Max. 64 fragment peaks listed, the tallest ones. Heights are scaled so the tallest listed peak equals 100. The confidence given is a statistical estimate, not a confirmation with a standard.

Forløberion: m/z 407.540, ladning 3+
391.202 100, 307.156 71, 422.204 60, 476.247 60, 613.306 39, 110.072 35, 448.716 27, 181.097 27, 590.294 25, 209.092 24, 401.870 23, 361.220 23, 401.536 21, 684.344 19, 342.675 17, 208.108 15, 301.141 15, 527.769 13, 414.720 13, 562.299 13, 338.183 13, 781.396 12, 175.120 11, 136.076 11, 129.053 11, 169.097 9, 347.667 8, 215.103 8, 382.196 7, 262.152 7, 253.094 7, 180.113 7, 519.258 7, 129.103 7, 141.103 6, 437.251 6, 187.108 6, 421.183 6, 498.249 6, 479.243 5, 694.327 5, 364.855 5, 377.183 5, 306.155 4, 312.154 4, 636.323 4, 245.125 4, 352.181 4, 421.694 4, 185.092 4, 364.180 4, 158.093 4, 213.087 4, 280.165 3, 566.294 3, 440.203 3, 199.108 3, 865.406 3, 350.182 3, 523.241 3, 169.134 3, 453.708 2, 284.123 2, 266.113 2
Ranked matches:
1. QPVDPAHN[Deamidated]VSR, 99%
Modifications: deamidation on N8 | Formula: C51H81N17O18 | Share of listed intensity explained: 78% | Protein: Angiopoietin-related protein 4 (ANGPTL4, Q9BY76) | Protein positions: 170-180 | Residues whose order the peaks leave open: none
Fragment assignments:
175.120,y1
262.152,y2
361.220,y3
476.247,y4
613.306,y5
307.156,y5++
684.344,y6
342.675,y6++
781.396,y7
391.202,y7++
448.716,y8++
498.249,y9++
364.855,y10+++
158.093,y1-NH3
245.125,y2-NH3
382.196,y7-H2O++
440.203,y8-NH3++
208.108,b2-H2O
209.092,b2-NH3
422.204,b4-H2O
519.258,b5-H2O
590.294,b6-H2O
364.180,b7-H2O++
421.694,b8-H2O++
401.536,precursor-H2O+++
141.103,internal-PA-CO
169.097,internal-PA
185.092,internal-DP-CO
187.108,internal-VS
213.087,internal-DP
215.103,internal-VD
253.094,internal-HN[Deamidated]
284.123,internal-DPA
306.155,internal-PAH
312.154,internal-PVD
421.183,internal-DPAH
110.072,immonium H
401.870,precursor-H2O+++ iso1

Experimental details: Organism(s): Homo sapiens. Fragmentation used: HCD.